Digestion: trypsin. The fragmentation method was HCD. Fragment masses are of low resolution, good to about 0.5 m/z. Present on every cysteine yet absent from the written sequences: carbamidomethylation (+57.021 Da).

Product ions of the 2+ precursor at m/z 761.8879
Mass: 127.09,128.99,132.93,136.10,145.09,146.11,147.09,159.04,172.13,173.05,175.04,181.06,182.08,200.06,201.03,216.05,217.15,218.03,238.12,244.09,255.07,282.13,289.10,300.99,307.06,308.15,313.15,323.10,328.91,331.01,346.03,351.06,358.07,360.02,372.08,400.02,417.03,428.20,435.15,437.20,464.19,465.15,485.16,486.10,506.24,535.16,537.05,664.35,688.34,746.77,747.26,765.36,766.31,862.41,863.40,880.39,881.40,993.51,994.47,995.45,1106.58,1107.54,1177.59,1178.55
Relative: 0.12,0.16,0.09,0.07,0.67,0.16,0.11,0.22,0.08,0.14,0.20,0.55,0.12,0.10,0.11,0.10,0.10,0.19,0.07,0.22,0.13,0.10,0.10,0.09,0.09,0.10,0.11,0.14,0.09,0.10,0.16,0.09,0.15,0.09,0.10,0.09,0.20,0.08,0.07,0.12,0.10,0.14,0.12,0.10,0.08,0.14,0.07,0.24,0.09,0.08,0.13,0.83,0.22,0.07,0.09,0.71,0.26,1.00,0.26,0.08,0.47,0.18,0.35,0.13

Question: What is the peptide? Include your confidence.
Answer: GCQALLDTGTAFLR
Confidence in the match: 0.99

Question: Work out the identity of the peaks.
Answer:
175.04 y1
435.15 y3
506.24 y4
664.35 y6
765.36 y7
880.39 y8
993.51 y9
1106.58 y10
1177.59 y11
218.03 b2
346.03 b3
417.03 b4
862.41 y8-18
863.40 y8-17
200.06 b2-18
400.02 b4-17
766.31 y7 isotope
881.40 y8 isotope
994.47 y9 isotope
1107.54 y10 isotope
1178.55 y11 isotope

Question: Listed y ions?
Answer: y1, y3, y4, y6, y7, y8, y9, y10 and y11.

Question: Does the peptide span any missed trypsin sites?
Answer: The peptide contains none.